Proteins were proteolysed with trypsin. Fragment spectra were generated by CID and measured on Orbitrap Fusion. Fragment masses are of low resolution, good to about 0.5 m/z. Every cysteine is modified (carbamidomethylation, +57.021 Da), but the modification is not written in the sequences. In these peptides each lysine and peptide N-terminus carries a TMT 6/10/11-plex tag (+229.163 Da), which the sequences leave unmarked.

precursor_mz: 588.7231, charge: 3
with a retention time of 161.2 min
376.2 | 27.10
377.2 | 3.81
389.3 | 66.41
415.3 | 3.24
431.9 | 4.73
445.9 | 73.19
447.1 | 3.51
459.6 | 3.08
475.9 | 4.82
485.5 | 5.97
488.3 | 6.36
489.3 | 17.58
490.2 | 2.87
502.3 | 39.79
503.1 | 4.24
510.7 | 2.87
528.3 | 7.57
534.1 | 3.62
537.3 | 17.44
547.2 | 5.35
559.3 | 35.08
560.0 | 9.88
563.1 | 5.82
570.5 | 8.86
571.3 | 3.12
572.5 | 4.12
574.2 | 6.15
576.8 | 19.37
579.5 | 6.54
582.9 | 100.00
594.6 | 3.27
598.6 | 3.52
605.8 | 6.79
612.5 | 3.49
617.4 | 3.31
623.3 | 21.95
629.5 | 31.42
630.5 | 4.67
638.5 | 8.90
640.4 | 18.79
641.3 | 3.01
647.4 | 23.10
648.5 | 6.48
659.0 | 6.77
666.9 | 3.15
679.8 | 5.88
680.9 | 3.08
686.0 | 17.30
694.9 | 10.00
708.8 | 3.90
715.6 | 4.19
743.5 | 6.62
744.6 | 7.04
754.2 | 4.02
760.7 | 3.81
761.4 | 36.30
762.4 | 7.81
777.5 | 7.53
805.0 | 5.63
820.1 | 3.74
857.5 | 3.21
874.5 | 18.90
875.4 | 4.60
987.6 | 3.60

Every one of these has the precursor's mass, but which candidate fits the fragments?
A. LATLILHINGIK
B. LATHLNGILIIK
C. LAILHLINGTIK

C, peptide LAILHLINGTIK. Matched b and y fragment ions: 4 for A, 6 for B and 15 for C.

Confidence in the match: high
What each peak is:
- y(1), 376.2
- y(1)+i, 377.2
- b(5)(2+), 389.3
- b(6)(2+), 445.9
- y(2), 489.3
- y(2)+i, 490.2
- b(7)(2+), 502.3
- b(8)(2+), 559.3
- precursor-H2O(3+), 582.9
- b(10)-H2O(2+), 629.5
- b(10)(2+), 638.5
- b(4), 640.4
- b(4)+i, 641.3
- y(4), 647.4
- y(4)+i, 648.5
- b(11)-H2O(2+), 686.0
- b(11)(2+), 694.9
- y(5), 761.4
- y(5)+i, 762.4
- b(5), 777.5
- y(6), 874.5
- y(6)+i, 875.4
- y(7), 987.6